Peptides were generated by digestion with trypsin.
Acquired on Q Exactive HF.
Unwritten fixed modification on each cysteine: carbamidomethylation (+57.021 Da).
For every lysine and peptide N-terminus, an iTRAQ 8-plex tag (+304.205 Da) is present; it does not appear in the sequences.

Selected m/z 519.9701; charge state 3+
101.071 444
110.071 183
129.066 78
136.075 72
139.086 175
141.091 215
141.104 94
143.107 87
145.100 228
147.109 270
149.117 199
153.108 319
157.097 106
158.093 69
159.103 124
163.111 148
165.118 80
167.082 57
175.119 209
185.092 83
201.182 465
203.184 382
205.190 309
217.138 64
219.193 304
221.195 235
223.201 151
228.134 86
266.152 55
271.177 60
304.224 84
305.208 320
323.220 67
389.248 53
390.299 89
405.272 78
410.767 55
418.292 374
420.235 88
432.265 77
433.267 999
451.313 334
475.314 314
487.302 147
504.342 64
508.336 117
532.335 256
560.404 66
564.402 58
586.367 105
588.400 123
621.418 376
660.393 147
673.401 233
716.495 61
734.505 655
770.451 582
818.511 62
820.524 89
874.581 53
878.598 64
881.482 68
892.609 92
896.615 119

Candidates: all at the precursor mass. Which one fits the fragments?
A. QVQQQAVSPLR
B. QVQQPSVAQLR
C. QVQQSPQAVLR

Option B. Count the b and y ions that match: 5 for A, 8 for B and 6 for C.

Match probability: 0.99
Marked peaks:
101.071: immonium Q
158.093: y1-NH3
175.119: y1
271.177: y2-NH3
405.272: a1
433.267: b1
487.302: y4
504.342: a2
532.335: b2
586.367: y5
660.393: b3
673.401: y6
770.451: y7
881.482: y8-NH3